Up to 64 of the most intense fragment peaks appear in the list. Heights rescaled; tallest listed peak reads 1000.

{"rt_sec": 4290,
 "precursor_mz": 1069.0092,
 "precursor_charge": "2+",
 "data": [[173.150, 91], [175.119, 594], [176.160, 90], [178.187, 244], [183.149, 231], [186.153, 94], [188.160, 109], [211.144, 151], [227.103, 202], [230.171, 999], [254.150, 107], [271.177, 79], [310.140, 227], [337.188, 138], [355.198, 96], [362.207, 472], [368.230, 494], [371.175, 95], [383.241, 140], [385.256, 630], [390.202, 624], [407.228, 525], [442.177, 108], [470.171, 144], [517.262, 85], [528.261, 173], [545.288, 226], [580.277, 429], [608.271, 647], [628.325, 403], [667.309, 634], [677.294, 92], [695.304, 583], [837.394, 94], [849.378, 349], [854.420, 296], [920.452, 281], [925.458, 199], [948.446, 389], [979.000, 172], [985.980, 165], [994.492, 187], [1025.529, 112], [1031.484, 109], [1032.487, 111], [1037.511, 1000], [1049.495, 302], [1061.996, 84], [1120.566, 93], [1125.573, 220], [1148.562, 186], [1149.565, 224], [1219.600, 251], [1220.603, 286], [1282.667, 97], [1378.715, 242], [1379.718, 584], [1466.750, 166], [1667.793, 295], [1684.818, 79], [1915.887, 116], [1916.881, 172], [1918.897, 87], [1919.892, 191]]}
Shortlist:
1. (+229.16)-C(+57.02)W(+31.99)SPGVTVAP(+15.99)EMC(+57.02)PIR	0.45
2. (+229.16)-C(+57.02)W(+31.99)SPGVTVAPEM(+15.99)C(+57.02)PIR	0.45
The doubt is over which residue is modified.
Peaks accounted for for the leading candidate: 175.12 y1, 385.26 y3, 545.29 y4, 390.20 b1, 608.27 b2, 695.30 b3, 849.38 b5, 948.45 b6, 1049.50 b7, 1148.56 b8, 1219.60 b9, 271.18 y2-NH3, 368.23 y3-NH3, 528.26 y4-NH3, 677.29 b3-H2O, 1031.48 b7-H2O, 362.21 a1, 580.28 a2, 667.31 a3, 920.45 a6, 1120.57 a8, 183.15 int. PI-CO, 211.14 int. PI, 254.15 int. PGV, 355.20 int. PGVT, 371.18 int. C(+57.02)PI, 230.17 intact tag, 1032.49 b7-H2O iso1, 1149.57 b8 iso1, 1220.60 b9 iso1

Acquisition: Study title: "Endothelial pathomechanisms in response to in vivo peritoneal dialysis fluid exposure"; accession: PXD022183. In terms of species, the sample is from Homo sapiens. Peptides were generated by digestion with trypsin. Run on Q Exactive, fragmented with HCD.